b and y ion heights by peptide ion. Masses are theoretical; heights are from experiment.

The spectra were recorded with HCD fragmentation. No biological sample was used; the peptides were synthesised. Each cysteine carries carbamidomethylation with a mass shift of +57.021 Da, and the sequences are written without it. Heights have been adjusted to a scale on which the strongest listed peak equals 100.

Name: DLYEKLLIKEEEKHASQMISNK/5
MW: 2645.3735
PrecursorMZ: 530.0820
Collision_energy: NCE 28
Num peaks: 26
147.113 13 y1
174.598 1 y3(2+)
229.118 22 b2
231.140 4 y4(2+)
261.156 9 y2
296.660 5 y5(2+)
348.188 100 y3
392.182 4 b3
424.884 2 y11(3+)
461.272 61 y4
553.610 2 y14(3+)
590.321 2 b14(3+)
591.305 10 y15(3+)
592.312 23 y5
629.000 9 y16(3+)
643.011 7 b16(3+)
666.694 6 y17(3+)
685.697 71 b17(3+)
701.343 4 y12(2+)
709.393 7 y18(3+)
720.371 5 y6
729.377 54 b18(3+)
752.401 6 b12(2+)
762.403 6 b6
765.865 5 y13(2+)
875.487 2 b7

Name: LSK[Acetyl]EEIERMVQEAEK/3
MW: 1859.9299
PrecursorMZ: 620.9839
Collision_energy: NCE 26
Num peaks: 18
147.113 4 y1
201.123 10 b2
276.155 4 y2
347.193 1 y3
371.229 1 b3
495.755 3 y8(2+)
500.271 2 b4
560.277 5 y9(2+)
604.294 3 y5
616.819 7 y10(2+)
629.314 1 b5
681.340 19 y11(2+)
693.358 1 b11(2+)
745.861 56 y12(2+)
757.880 3 b12(2+)
830.914 64 y13(2+)
874.430 100 y14(2+)
1257.651 1 b10

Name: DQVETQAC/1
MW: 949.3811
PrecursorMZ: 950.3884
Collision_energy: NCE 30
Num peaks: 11
179.048 21 y1
244.093 100 b2
250.086 31 y2
343.161 51 b3
378.144 12 y3
472.204 23 b4
479.192 13 y4
573.251 13 b5
608.234 2 y5
701.310 4 b6
772.347 10 b7

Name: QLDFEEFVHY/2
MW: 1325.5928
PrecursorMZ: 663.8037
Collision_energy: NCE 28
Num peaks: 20
182.081 2 y1
242.150 24 b2
319.140 100 y2
357.177 10 b3
418.208 20 y3
485.719 12 y7(2+)
504.245 2 b4
543.232 2 y8(2+)
565.277 41 y4
573.267 12 b9(2+)
599.774 1 y9(2+)
633.288 2 b5
694.320 67 y5
762.330 2 b6
823.362 74 y6
909.399 2 b7
970.430 36 y7
1008.467 2 b8
1085.457 80 y8
1198.542 8 y9

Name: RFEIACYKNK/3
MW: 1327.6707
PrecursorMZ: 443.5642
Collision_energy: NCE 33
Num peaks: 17
147.113 20 y1
261.156 20 y2
276.661 1 y4(2+)
304.177 15 b2
356.676 4 y5(2+)
389.189 2 b6(2+)
389.251 11 y3
392.195 2 y6(2+)
433.219 100 b3
546.303 46 b4
552.314 16 y4
591.790 3 b9(2+)
617.341 33 b5
712.345 18 y5
777.371 8 b6
783.382 10 y6
940.435 3 b7

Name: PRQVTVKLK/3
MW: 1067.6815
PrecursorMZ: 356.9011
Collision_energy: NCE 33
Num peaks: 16
147.113 57 y1
191.614 29 b3(2+)
241.148 9 b4(2+)
254.161 100 b2
260.197 63 y2
291.672 6 b5(2+)
382.220 98 b3
388.292 43 y3
461.795 5 b8(2+)
481.288 35 b4
486.322 2 y8(2+)
487.360 30 y4
582.336 27 b5
588.408 23 y5
681.404 16 b6
809.499 7 b7

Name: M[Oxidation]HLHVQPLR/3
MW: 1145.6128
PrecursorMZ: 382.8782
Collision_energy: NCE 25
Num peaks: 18
175.119 14 y1
193.132 5 y3(2+)
268.126 11 b4(2+)
285.102 9 b2
288.203 1 y2
306.695 5 y5(2+)
317.660 4 b5(2+)
375.224 14 y6(2+)
381.689 17 b6(2+)
385.256 100 y3
398.186 9 b3
431.767 22 y7(2+)
500.296 20 y8(2+)
513.314 29 y4
535.245 26 b4
612.383 16 y5
634.313 9 b5
749.442 6 y6

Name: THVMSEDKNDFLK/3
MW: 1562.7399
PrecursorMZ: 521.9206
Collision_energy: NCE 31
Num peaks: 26
147.113 42 y1
239.114 100 b2
260.197 13 y2
338.182 45 b3
382.719 10 y6(2+)
407.265 16 y3
440.232 21 y7(2+)
469.223 11 b4
521.735 3 b9(2+)
548.269 20 y9(2+)
556.255 7 b5
579.248 24 b10(2+)
613.790 36 y10(2+)
636.335 29 y5
652.782 6 b11(2+)
663.324 54 y11(2+)
685.297 7 b6
709.324 2 b12(2+)
731.853 4 y12(2+)
764.430 7 y6
800.324 9 b7
879.457 10 y7
928.419 3 b8
1008.500 5 y8
1095.532 20 y9
1226.572 3 y10

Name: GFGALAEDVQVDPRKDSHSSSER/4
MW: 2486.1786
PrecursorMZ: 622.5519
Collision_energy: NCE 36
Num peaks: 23
175.119 4 y1
205.097 9 b2
262.119 14 b3
333.156 4 b4
351.662 1 y6(2+)
395.178 2 y7(2+)
429.213 6 y11(3+)
478.226 2 y4
543.264 1 y14(3+)
565.258 4 y5
576.287 2 y15(3+)
643.316 100 y11(2+)
657.644 1 y17(3+)
681.323 1 y18(3+)
700.829 1 y12(2+)
750.363 3 y13(2+)
789.349 7 y7
814.393 8 y14(2+)
863.927 5 y15(2+)
921.440 7 y16(2+)
985.962 5 y17(2+)
1021.480 4 y18(2+)
1032.470 1 y9